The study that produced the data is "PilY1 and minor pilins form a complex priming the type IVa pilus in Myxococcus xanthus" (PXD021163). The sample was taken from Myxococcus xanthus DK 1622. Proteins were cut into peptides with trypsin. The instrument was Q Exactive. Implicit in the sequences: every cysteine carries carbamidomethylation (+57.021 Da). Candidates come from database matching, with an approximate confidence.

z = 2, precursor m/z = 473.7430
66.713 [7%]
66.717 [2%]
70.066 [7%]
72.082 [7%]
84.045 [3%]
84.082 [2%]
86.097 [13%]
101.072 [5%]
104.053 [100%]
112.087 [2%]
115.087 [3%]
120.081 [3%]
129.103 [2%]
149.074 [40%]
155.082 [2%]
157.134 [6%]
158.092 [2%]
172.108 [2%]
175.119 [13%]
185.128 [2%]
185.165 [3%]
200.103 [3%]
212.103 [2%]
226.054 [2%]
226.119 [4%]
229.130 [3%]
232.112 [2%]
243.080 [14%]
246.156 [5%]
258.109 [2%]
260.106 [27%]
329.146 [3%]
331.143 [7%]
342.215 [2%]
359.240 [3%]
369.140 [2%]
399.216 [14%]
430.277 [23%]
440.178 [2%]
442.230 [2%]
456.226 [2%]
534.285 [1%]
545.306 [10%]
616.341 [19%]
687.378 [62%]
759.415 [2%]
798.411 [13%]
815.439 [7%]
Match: MQAADALAR (almost certain, 99%)
Theoretical neutral mass: 945.4702 Da | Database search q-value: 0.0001 | Protein match: PBS lyase HEAT-like repeat protein (MXAN_1397, Q1DCG9) | Organism: Myxococcus xanthus | Neutral mass: 945.471 Da | Residues whose order the peaks leave open: none
Matched peaks: 84.045 (immonium Q-NH3) | 86.097 (immonium L/I) | 101.072 (immonium Q) | 104.053 (immonium M) | 112.087 (immonium R-NH3) | 157.134 (int AL-CO) | 158.092 (y1-NH3) | 172.108 (int QA-CO) | 175.119 (y1) | 185.128 (int AL) | 200.103 (int QA) | 229.130 (y2-NH3) | 232.112 (a2) | 243.080 (b2-NH3) | 246.156 (y2) | 258.109 (int AAD) | 260.106 (b2) | 329.146 (int AADA) | 331.143 (b3) | 342.215 (y3-NH3) | 359.240 (y3) | 399.216 (y8-H2O++) | 430.277 (y4) | 545.306 (y5) | 616.341 (y6) | 687.378 (y7) | 798.411 (y8-NH3) | 815.439 (y8)